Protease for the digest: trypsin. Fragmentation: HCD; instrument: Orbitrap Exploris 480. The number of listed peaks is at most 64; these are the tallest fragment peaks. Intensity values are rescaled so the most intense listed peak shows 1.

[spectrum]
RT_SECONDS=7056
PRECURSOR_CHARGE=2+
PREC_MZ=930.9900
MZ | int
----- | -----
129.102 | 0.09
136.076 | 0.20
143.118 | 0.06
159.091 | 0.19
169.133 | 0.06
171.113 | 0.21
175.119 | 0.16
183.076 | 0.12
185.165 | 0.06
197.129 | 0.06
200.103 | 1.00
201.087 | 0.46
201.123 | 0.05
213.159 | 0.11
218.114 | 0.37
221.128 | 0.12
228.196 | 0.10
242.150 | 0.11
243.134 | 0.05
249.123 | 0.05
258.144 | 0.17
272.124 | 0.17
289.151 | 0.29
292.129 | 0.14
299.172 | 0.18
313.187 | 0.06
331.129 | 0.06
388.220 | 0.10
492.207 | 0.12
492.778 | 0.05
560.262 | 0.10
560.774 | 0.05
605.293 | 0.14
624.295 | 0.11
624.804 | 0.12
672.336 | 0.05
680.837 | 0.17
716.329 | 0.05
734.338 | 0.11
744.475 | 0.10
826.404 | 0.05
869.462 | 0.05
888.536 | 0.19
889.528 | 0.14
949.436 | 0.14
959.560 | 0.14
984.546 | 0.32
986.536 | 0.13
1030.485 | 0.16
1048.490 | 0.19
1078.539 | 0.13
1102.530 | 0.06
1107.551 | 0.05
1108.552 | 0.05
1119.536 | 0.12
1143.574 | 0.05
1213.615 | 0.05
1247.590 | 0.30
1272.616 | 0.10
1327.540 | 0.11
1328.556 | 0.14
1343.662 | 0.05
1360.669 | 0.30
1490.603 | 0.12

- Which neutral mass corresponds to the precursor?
  1859.965 Da [(m/z − 1.00728) × 2].

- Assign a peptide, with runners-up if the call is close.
  SGFAELENTVAQLIVAQA [0.99]

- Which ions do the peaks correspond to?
  200.103  y2-H2O
201.087  y2-NH3
218.114  y2
1360.669  b13
1247.590  b12
289.151  y3
1048.490  b10
299.172  int VAQ
272.124  y3-NH3
1030.485  b10-H2O
949.436  b9
605.293  b6
292.129  b3
492.207  b5
1119.536  b11
734.338  b7
388.220  y4
313.187  int AQL
1343.662  b13-NH3
716.329  b7-H2O
Probable second peptide in the scan: TGVIYYENDSDVNESR/2 at m/z 930.92, with y1 175.119, b3 258.144, b7 826.404, y11 1327.540, y12 1490.603